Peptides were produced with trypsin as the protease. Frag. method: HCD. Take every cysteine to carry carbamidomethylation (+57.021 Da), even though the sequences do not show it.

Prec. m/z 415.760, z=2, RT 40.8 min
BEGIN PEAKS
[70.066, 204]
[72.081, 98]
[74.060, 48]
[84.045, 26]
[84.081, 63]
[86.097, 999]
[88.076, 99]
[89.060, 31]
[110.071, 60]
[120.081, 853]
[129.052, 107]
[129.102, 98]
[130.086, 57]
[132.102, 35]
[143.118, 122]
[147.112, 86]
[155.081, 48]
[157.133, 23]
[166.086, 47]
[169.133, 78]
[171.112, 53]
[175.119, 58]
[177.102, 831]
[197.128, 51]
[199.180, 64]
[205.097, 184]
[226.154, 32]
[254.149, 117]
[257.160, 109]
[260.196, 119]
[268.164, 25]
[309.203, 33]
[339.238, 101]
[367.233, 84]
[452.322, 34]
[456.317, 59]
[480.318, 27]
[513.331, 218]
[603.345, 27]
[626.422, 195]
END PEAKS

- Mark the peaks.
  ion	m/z
imm P	70.066
imm V	72.081
imm K-NH3	84.081
imm L/I	86.097
imm F	120.081
y1-H2O	129.102
y1-NH3	130.086
internal LG-CO	143.118
y1	147.112
internal GP	155.081
internal PV-CO	169.133
internal LG	171.112
a2	177.102
internal PV	197.128
b2	205.097
internal GPV	254.149
y2	260.196
internal LGP	268.164
internal LGPV	367.233
y4	456.317
y6	626.422

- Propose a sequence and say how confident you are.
  GFLGPVIK
Reliability: near certain

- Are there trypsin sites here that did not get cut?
  It has none.

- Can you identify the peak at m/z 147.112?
  m/z 147.112 is due to y1, that is, the last residue (K), charge 1+.

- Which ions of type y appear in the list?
  y1, y2, y4 and y6.